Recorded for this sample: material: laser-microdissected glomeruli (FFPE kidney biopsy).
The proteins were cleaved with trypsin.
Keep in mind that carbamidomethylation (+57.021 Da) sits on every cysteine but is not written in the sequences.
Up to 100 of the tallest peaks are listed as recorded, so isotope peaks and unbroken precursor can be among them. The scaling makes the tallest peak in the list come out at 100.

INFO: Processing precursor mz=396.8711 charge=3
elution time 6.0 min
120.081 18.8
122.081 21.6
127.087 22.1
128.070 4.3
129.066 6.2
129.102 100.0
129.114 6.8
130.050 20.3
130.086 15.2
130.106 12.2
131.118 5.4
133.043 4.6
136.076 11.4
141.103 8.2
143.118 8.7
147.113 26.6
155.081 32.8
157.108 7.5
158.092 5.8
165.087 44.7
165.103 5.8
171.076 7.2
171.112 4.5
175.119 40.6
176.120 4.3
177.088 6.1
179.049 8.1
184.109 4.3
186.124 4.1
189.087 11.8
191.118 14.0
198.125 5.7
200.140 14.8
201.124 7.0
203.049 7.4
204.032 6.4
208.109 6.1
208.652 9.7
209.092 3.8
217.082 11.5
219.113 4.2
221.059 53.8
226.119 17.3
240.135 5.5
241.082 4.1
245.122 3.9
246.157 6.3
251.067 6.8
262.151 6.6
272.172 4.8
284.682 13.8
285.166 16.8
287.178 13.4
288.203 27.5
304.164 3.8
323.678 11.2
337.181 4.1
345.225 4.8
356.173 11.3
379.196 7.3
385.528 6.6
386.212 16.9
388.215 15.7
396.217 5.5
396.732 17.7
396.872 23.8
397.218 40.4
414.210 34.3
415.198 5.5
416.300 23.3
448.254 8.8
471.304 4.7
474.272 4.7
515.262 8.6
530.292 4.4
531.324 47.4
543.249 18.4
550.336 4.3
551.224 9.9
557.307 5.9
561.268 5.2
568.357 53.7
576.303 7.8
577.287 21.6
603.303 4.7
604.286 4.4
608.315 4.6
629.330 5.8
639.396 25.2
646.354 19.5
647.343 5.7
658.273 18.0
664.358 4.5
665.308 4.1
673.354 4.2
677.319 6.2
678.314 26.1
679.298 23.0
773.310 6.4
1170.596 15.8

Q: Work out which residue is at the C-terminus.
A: R (arginine).

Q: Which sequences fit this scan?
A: RQEEN[Deamidated]DKLR
Assignment confidence: 99%

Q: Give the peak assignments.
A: 531.324 is y4, 175.119 is y1, 414.210 is b3, 288.203 is y2, 396.872 is p(3+), 416.300 is y3, 646.354 is y5, 543.249 is b4, 658.273 is b5, 386.212 is a3, 285.166 is b2, 200.140 is y3-NH3(2+), 323.678 is y5(2+), 208.652 is y3(2+), 157.108 is y1-H2O, 379.196 is y6-H2O(2+), 129.114 is a1, 773.310 is b6, 158.092 is y1-NH3, 629.330 is y5-NH3

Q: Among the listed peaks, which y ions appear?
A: y1, y2, y3, y4 and y5.

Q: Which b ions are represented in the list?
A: b2, b3, b4, b5 and b6.

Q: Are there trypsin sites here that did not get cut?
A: Missed after R1 and K7; count 2.

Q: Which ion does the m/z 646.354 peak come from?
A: m/z 646.354: y5, the last 5 residues (NDKLR), charge 1+.